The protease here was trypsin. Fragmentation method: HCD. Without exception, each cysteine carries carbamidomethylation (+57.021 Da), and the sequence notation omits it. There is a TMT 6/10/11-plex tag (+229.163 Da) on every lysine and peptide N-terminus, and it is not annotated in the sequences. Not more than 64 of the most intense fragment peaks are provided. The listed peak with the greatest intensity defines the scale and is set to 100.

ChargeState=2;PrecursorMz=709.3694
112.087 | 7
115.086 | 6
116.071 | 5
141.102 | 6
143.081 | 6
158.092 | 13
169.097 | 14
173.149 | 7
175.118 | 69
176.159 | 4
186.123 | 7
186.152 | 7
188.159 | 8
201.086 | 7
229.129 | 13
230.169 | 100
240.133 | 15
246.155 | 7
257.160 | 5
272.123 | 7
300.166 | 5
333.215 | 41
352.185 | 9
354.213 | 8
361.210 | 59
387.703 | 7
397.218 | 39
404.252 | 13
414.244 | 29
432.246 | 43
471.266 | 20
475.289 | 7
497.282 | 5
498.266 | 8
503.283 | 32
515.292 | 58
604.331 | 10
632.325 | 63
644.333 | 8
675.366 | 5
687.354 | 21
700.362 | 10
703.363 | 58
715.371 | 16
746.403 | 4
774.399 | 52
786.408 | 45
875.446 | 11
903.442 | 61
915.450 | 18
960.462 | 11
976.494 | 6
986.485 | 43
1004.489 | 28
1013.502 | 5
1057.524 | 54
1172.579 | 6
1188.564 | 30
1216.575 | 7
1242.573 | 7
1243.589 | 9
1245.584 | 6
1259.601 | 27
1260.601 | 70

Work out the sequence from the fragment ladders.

The precursor ion (m/z 709.3694, charge 2+) has a neutral mass of 1416.724 Da.

We read the y series from the C-terminus, starting from water plus a proton (19.018):
y1 175.118: +156.100 = R
y2 246.155: +71.037 = A
y4 414.244: +168.089 = a gap consistent with A + P
y5 515.292: +101.048 = T
y6 644.333: +129.041 = E
y7 715.371: +71.038 = A
y8 786.408: +71.037 = A
y9 915.450: +129.042 = E
y10 986.485: +71.035 = A
y11 1057.524: +71.039 = A
Subtracting the last y ion from MH+: 360.21 = M with the terminal +229.16

b-ion ladder, read starting at the N-terminus, from a single proton (1.007):
b1 361.210: +360.203 = M with the terminal +229.16
b2 432.246: +71.036 = A
b3 503.283: +71.037 = A
b4 632.325: +129.042 = E
b5 703.363: +71.038 = A
b6 774.399: +71.036 = A
b7 903.442: +129.043 = E
b8 1004.489: +101.047 = T
b10 1172.579: +168.090 = a gap consistent with A + P
(MH+ - H2O) less the final b ion: 227.14 = a gap consistent with A + R, or L/I + N, or Q + V

These singly charged ions give only part of the sequence: MAAEAAET[168.090 Da]AR.

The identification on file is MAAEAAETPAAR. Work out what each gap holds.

168.090 = PA (calculated 168.090)
The whole peptide comes to 1416.723 Da, against 1416.724 measured.

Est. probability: 99%
Annotated peaks: tag ion = 230.17, y1 = 175.12, b4 = 632.33, b7 = 903.44, b1 = 361.21, b5 = 703.36, y5 = 515.29, y11 = 1057.52, b6 = 774.40, y8 = 786.41, b2 = 432.25, y10 = 986.49, a1 = 333.22, y4-NH3 = 397.22, b3 = 503.28, y4 = 414.24, b8 = 1004.49, y9 = 915.45, y7 = 715.37, internal PAA = 240.13, internal PA = 169.10, y2-NH3 = 229.13, a2 = 404.25, y1-NH3 = 158.09, a7 = 875.45, a4 = 604.33, precursor-H2O 2+ = 700.36, y6 = 644.33, y5-NH3 = 498.27, a3 = 475.29, internal AAE = 272.12, y2 = 246.16, immonium R-NH3 = 112.09, internal AE = 201.09, internal PA-CO = 141.10, b10 = 1172.58, internal AA-CO = 115.09, internal AA = 143.08, a8 = 976.49, y5-H2O = 497.28, a5 = 675.37, y3-NH3 = 300.17, a6 = 746.40